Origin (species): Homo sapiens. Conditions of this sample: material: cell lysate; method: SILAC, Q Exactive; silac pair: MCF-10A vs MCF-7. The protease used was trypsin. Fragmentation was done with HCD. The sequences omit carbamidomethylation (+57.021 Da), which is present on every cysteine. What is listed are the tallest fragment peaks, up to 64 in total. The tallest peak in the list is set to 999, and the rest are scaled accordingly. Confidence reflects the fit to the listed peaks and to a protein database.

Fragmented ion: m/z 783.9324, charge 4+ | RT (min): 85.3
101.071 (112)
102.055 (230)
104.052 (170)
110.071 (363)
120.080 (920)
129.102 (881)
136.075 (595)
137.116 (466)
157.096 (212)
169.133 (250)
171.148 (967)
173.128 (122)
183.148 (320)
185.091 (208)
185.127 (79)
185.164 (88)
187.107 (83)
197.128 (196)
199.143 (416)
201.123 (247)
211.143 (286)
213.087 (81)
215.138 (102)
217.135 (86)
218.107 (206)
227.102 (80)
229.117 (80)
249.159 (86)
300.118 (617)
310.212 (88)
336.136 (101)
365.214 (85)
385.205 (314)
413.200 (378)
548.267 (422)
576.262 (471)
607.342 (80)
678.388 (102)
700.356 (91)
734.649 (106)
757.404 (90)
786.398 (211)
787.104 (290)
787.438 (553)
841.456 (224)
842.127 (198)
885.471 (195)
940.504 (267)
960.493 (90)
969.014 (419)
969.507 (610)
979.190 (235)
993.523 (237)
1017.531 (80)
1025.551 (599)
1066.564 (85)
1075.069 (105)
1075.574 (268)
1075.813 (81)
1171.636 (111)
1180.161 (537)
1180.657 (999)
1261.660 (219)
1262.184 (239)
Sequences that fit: {"VVPSDLYPLVLGFLRDNQLSEVANKFAK": "90%"}
Bond coverage: 11 of 27
Protein: Nucleolar and coiled-body phosphoprotein 1 (NOLC1, Q14978)
Protein positions: 9-36
Protein's organism: Homo sapiens
Stretches of unproven order: P3-L6, P8-L9, F13-L19, S20-V22, N24-K25, F26-K28
Fragment annotation: y(3) = 365.214 | y(5) = 607.342 | y(6) = 678.388 | y(9) = 993.523 | y(16)^2 = 940.504 | y(17)^2 = 969.014 | y(18)^2 = 1025.551 | y(19)^2 = 1075.069 | y(21)^2 = 1180.161 | y(21)^3 = 787.104 | y(22)^2 = 1261.660 | y(22)^3 = 841.456 | b(2) = 199.143 | y(1)-H2O = 129.102 | y(2)-NH3 = 201.123 | y(17)-NH3^2 = 960.493 | y(19)-NH3^2 = 1066.564 | y(21)-NH3^2 = 1171.636 | a(2) = 171.148 | internal PSD = 300.118 | internal PLV = 310.212 | internal PSDL = 413.200 | internal PSDLY = 576.262 | immonium Q = 101.071 | immonium E = 102.055 | immonium F = 120.080 | immonium Y = 136.075 | y(21)^3 13C = 787.438 | y(17)^2 13C = 969.507 | y(21)^2 13C = 1180.657